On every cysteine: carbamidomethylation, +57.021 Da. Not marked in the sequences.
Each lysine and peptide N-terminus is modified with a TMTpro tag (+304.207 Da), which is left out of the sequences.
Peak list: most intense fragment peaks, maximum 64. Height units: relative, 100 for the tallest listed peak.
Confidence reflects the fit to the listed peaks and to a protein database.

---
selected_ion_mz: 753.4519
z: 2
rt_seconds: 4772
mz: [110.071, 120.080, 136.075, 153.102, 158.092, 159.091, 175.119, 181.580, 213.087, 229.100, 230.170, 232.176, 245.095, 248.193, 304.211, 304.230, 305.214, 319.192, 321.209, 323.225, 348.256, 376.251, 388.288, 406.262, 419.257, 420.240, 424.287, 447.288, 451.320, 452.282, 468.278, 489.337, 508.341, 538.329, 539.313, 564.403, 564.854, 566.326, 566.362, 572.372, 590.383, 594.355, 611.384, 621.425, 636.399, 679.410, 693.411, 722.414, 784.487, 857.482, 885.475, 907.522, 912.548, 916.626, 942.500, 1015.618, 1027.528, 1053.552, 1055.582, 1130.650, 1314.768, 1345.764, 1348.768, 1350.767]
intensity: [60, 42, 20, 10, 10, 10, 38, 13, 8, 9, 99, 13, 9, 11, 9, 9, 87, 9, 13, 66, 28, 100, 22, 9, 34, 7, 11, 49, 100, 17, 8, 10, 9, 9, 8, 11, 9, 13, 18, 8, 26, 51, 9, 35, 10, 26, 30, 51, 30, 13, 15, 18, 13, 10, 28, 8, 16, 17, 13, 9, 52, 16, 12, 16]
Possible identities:
* AAFQYGIK, secure
Modified residues: only the fixed ones | Formula: C59[13C]14H114N12[15N]4O17 | Matched intensity: 46% | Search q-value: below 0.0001 | Protein match: Protein Red (Ik, Q9Z1M8) | Measured neutral mass: 1504.889 Da
Matched peaks: 120.080 immonium F, 136.075 immonium Y, 305.214 intact tag, 348.256 a1, 376.251 b1, 447.288 b2, 451.320 y1, 564.403 y2, 566.362 a3, 594.355 b3, 621.425 y3, 722.414 b4, 784.487 y4, 857.482 a5, 885.475 b5, 912.548 y5, 942.500 b6, 1055.582 b7, 1130.650 y7

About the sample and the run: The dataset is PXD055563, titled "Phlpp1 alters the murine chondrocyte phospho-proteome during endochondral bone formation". Organism of origin: Mus musculus. The sample: material: chondrocytes; extract: total protein (unenriched); fraction: 05. The proteins were cleaved with trypsin. Recorded on Orbitrap Fusion Lumos.